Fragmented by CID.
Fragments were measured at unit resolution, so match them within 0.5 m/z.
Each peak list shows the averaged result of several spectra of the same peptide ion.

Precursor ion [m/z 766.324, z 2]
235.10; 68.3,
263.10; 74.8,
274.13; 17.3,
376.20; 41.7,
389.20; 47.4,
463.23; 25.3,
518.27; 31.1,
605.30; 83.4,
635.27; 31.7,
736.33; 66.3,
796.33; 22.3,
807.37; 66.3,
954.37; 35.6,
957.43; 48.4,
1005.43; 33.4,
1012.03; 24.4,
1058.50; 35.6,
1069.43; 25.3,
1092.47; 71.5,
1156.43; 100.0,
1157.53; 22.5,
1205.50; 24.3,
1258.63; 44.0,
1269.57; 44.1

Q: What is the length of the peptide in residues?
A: A total of 13 residues.

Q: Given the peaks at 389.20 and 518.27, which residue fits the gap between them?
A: The gap equals 129.07 and corresponds to glutamate (E), which has a residue mass of 129.04.

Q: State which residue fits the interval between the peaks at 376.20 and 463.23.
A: The observed gap, 87.03, agrees with the residue mass of serine (S), 87.03.

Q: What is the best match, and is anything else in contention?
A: DFLSDM(+15.99)AMSEVDR
Reliability: 99%

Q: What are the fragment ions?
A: 235.10 = a2 | 263.10 = b2 | 376.20 = b3 | 389.20 = y3 | 463.23 = b4 | 518.27 = y4 | 605.30 = y5 | 635.27 = y11++ | 736.33 = y6 | 796.33 = b7 | 807.37 = y7 | 954.37 = y8 | 1069.43 = y9 | 1156.43 = y10 | 1157.53 = y10 M+1 | 1269.57 = y11

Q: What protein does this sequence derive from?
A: Ras/Rap GTPase-activating protein SynGAP (Syngap1, Q9QUH6), residues 463 to 475.

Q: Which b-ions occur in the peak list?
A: b2, b3, b4 and b7.

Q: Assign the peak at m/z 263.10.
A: Assignment for m/z 263.10: b2, i.e. the first 2 residues (DF), charge 1+.